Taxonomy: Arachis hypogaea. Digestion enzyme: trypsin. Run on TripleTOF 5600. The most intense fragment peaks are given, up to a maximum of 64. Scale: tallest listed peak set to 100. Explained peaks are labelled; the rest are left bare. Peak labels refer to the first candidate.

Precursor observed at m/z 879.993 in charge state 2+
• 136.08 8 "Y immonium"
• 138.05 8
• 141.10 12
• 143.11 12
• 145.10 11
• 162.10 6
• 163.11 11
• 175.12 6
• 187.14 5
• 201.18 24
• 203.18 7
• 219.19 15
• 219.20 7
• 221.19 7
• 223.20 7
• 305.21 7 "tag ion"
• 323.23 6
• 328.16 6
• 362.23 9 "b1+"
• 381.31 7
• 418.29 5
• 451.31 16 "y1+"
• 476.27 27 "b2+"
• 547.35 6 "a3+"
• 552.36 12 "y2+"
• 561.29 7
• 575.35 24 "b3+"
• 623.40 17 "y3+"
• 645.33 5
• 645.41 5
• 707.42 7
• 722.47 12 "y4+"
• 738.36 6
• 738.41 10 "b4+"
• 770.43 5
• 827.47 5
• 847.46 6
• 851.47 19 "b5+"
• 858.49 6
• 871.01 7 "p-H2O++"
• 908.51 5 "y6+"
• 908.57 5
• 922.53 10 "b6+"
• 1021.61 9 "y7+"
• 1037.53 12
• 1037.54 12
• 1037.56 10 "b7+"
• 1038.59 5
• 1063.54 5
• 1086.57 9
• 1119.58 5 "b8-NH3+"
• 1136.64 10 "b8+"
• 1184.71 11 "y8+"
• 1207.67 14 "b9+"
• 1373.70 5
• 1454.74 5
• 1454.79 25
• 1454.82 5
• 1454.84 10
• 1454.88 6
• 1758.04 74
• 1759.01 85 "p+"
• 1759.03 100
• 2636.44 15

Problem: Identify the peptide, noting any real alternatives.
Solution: (+304.21)-GNVYLADVATK(+304.21)
Reliability: 0.99

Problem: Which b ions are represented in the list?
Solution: b1, b2, b3, b4, b5, b6, b7, b8 and b9.

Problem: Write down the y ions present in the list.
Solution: y1, y2, y3, y4, y6, y7 and y8.

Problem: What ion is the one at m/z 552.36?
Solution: The annotation at m/z 552.36 is y2+, which stands for the last 2 residues (TK), charge 1+.